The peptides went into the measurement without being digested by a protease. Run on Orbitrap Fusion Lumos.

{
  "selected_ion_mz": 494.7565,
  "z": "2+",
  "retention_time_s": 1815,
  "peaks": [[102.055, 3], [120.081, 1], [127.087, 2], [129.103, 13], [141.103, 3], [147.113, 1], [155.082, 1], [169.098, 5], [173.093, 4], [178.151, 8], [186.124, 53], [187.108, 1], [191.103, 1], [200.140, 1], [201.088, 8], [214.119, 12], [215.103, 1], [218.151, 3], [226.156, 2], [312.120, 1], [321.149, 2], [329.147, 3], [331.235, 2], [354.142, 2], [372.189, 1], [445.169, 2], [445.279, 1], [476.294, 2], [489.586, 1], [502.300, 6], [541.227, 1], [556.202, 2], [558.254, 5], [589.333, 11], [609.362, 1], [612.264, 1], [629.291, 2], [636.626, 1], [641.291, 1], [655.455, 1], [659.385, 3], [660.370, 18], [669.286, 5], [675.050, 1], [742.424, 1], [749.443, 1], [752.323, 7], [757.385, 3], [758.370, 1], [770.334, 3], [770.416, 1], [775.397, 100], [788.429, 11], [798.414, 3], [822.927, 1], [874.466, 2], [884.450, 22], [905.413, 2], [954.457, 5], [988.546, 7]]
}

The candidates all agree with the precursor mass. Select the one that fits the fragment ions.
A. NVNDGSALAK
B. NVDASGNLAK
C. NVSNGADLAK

NVDASGNLAK, listed as B. Compare the matched b and y ions: 6 for A, 11 for B and 6 for C.

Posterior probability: 0.99
Peak identities:
129.103	y1-H2O
147.113	y1
186.124	a2
187.108	internal VD-CO
200.140	y2-H2O
214.119	b2
215.103	internal VD
218.151	y2
312.120	b3-NH3
329.147	b3
331.235	y3
372.189	internal SGNL
445.279	y4
502.300	y5
589.333	y6
660.370	y7
757.385	y8-H2O
758.370	y8-NH3
775.397	y8
874.466	y9
Apparently also in the isolation window: SEHSDLTEA/2 at m/z 494.71, with b3 354.142, b5 556.202, b6 669.286, b7 770.334